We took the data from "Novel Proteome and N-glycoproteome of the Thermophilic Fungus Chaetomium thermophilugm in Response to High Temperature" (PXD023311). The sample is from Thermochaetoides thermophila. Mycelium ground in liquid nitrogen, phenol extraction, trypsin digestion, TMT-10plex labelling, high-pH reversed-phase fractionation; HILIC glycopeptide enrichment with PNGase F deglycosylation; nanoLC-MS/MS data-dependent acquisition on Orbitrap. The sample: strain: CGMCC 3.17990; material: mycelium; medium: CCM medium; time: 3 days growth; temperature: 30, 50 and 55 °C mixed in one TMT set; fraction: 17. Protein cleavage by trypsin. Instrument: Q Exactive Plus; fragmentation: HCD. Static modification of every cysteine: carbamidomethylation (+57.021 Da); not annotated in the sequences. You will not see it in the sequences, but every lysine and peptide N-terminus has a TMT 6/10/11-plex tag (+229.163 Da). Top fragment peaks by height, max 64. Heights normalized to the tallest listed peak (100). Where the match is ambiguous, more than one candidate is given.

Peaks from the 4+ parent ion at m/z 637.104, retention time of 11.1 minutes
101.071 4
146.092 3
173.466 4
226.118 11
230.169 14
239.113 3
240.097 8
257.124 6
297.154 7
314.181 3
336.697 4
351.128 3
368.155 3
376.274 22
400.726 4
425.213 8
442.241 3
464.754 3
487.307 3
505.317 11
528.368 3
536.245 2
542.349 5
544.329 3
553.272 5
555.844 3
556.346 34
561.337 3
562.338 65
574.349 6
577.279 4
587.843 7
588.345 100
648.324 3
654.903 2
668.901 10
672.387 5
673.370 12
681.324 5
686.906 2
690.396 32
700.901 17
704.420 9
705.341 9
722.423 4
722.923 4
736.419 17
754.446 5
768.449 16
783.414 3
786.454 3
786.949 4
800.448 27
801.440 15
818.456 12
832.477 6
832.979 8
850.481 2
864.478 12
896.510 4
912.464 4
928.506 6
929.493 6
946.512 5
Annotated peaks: {"376.274": "y1 +K", "505.317": "y2 +E", "562.338": "y3 +G", "690.396": "y4 +Q", "818.456": "y5 +Q", "946.512": "y6 +Q", "577.279": "b3 +M[+15.9949]AE", "648.324": "b4 +A", "705.341": "b5 +G", "588.345": "b7++ +IK", "700.901": "b9++ +PQ", "736.419": "b10++ +A", "800.448": "b11++ +Q", "864.478": "b12++ +Q", "928.506": "b13++ +Q", "487.307": "y2-H2O", "544.329": "y3-H2O", "672.387": "y4-H2O", "673.370": "y4-NH3", "336.697": "y4-H2O++", "400.726": "y5-H2O++", "929.493": "y6-NH3", "464.754": "y6-H2O++", "226.118": "PQ internal", "257.124": "QQ internal", "297.154": "PQA internal", "425.213": "PQAQ internal", "528.368": "GIK internal", "553.272": "PQAQQ internal", "101.071": "immonium Q", "230.169": "cleaved tag"}
Peptide candidates:
- M[+15.9949]AEAGIKPQAQQQQGEK	99%
PTMs: oxidation on M1
Chemical formula: C100[13C]12H188N27[15N]3O34S
Calculated monoisotopic mass: 2544.3939 Da
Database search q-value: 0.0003
Species: Chaetomium thermophilum
Precursor neutral mass: 2544.387 Da